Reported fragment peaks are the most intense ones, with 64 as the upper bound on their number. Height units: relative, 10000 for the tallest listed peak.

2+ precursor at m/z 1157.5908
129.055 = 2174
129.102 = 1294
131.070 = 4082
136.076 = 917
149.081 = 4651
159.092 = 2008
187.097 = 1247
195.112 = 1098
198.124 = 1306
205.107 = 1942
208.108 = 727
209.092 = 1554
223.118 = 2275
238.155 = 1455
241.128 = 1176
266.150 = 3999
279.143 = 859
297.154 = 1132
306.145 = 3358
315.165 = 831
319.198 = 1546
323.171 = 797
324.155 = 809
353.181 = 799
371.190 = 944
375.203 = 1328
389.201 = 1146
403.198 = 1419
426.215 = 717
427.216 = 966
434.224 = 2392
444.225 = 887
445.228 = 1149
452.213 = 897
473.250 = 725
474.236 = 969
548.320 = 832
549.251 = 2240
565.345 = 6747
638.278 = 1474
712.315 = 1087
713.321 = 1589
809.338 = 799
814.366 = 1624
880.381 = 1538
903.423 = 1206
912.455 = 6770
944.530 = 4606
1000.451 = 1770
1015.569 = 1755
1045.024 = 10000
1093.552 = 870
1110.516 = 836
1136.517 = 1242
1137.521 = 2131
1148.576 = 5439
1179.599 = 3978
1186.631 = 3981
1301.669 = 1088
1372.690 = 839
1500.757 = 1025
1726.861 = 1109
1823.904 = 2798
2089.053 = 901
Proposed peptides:
#1 QPPPAPPEQADGNAPGPQPPPVR - fairly confident, 90%
PTMs: none
Formula: C102H156N30O32
Calculated monoisotopic mass: 2313.1502 Da
Mass error: +7.3 ppm
Matched intensity: 55%
Bond coverage: 12 of 22
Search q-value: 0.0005
Organism: Homo sapiens
Stretches of unproven order: P4-A5, P7-E8, G12-N13, P15-Q18, P19-R23
Annotated peaks: 195.112: internal PP, 198.124: a2, 208.108: b2-H2O, 209.092: b2-NH3, 266.150: internal PPA, 306.145: b3-NH3, 323.171: b3, 324.155: internal PPE, 403.198: b4-NH3, 452.213: internal PPEQ, 473.250: b5-H2O, 474.236: b5-NH3, 548.320: y5-NH3, 565.345: y5, 638.278: internal PPEQAD, 912.455: y18^2, 944.530: y9, 1015.569: y10, 1045.024: y21^2, 1093.552: y22^2, 1110.516: b11-H2O, 1148.576: parent-H2O^2, 1186.631: y12, 1301.669: y13, 1372.690: y14, 1500.757: y15, 1726.861: y17, 1823.904: y18, 2089.053: y21

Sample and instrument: Sampled organism(s): Homo sapiens. Cells double crosslinked with DSG and formaldehyde; nuclear lysate immunoprecipitated with anti-FOXC1 or IgG on magnetic beads; on-bead tryptic digest; LC-MS/MS on Q Exactive HF. Recorded for this sample: strain: BT-549; material: cells (chromatin lysate); health: triple-negative breast cancer; medium: RPMI 1640 with 10% FBS; treatment: anti-FOXC1 pull-down; extract: RIME immunoprecipitation, on-bead tryptic digest. Cleaved with trypsin. The spectra come from Q Exactive HF, and fragmentation was by HCD.